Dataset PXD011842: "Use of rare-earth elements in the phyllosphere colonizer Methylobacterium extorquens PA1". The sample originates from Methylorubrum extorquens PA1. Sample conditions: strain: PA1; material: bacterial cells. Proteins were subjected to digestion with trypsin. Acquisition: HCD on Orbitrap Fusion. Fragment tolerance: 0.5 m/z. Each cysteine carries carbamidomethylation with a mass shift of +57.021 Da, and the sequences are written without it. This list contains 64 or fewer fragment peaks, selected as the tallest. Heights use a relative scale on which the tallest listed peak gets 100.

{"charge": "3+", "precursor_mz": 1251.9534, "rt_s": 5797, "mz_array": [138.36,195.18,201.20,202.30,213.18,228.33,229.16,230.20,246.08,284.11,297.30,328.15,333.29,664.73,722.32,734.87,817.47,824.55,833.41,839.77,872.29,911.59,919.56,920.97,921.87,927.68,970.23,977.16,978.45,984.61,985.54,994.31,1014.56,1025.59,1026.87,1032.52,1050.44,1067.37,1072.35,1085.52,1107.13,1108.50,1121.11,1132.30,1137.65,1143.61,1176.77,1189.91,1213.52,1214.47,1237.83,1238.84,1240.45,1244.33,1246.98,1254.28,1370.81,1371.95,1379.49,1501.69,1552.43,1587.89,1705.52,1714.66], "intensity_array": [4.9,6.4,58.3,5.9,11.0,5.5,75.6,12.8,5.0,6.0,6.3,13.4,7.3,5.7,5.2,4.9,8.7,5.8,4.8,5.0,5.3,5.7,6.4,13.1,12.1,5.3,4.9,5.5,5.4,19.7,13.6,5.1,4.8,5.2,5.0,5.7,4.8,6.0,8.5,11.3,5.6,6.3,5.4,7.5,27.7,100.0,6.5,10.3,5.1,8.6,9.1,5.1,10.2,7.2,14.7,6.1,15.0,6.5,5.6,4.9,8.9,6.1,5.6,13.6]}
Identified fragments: y2+ (333.29); y8+ (984.61); y9+ (1085.52); y10+ (1214.47); y12++ (722.32); y27+++ (1072.35); b2+ (229.16); b3+ (328.15); b4++ (213.18); y17-H2O++ (1032.52); a2+ (201.20); y8+ iso1 (985.54)
Likeliest peptide: DLVPDLTNFYAQHASIEPWLQTETPAPEKEWK (prob. 90%)
Molecular formula: C173H253N41O53
Calculated mass: 3752.8362 Da
Mass error: +0.6 ppm
Share of listed intensity explained: 33%
Bond coverage: 9 of 31
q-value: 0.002
Protein: Succinate dehydrogenase iron-sulfur subunit (sdhB, Q84FZ2)
Location: 139-170
Order not shown by the fragments: D1-L2, L6-L20, Q21-T22, P25-E30, W31-K32